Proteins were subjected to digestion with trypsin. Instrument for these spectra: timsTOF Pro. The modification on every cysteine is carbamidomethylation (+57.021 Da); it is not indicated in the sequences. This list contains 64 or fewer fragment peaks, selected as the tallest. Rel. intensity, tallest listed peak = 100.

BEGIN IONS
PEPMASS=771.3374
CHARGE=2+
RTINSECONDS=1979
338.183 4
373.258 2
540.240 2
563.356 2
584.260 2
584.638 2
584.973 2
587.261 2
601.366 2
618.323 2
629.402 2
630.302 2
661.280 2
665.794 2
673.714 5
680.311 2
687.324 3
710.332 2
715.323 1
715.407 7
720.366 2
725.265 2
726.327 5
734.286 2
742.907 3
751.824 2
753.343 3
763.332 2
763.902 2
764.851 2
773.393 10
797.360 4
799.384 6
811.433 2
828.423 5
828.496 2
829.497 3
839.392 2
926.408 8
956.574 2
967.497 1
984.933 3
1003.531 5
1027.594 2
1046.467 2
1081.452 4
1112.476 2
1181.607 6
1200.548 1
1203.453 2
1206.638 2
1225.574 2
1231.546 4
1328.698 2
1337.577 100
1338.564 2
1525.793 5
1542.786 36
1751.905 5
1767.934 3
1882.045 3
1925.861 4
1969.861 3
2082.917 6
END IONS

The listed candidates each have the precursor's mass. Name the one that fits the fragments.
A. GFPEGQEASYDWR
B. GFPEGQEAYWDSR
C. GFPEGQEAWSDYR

(C)

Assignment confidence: near certain
Peak labels:
338.183 → y2
540.240 → y4
726.327 → y5
797.360 → y6
926.408 → y7
1337.577 → y11